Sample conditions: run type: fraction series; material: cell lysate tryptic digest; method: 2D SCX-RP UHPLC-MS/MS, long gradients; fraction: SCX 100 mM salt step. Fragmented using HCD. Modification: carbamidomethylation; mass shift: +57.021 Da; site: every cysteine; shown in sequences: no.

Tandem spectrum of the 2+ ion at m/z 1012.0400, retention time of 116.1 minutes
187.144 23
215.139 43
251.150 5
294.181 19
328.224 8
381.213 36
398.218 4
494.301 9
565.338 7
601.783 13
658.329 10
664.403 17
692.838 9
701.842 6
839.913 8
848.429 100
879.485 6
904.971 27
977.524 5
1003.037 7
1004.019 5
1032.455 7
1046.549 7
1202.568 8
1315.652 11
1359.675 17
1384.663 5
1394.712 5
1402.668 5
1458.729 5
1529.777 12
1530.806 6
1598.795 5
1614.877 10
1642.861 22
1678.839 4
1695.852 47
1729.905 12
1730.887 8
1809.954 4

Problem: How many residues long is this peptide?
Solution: It has 18 residues.

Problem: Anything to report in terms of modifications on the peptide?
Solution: No, there is none to report.

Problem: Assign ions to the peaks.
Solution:
m/z 294.181: y(2)
m/z 381.213: y(3)
m/z 494.301: y(4)
m/z 565.338: y(5)
m/z 664.403: y(6)
m/z 977.524: y(9)
m/z 1394.712: y(12)
m/z 1598.795: y(14)
m/z 1695.852: y(15)
m/z 848.429: y(15)^2
m/z 904.971: y(16)^2
m/z 215.139: b(2)
m/z 328.224: b(3)
m/z 1046.549: b(9)
m/z 1359.675: b(12)
m/z 1458.729: b(13)
m/z 1529.777: b(14)
m/z 1642.861: b(15)
m/z 1729.905: b(16)
m/z 1678.839: y(15)-NH3
m/z 839.913: y(15)-NH3^2
m/z 187.144: a(2)
m/z 1614.877: a(15)
m/z 1003.037: precursor-H2O^2

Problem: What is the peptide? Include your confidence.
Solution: TLLPGFCTRPTDVAISFK [confident]

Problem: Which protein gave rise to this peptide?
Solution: RRP12-like protein (RRP12, Q5JTH9), residues 624 to 641.

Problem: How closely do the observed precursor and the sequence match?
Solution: With a calculated m/z of 1012.0377, the error comes to +2.3 ppm.

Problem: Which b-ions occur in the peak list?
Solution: b2, b3, b9, b12, b13, b14, b15 and b16.

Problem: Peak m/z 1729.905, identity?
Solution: m/z 1729.905 is assigned as b(16), that is, the first 16 residues (TLLPGFCTRPTDVAIS), charge 1+.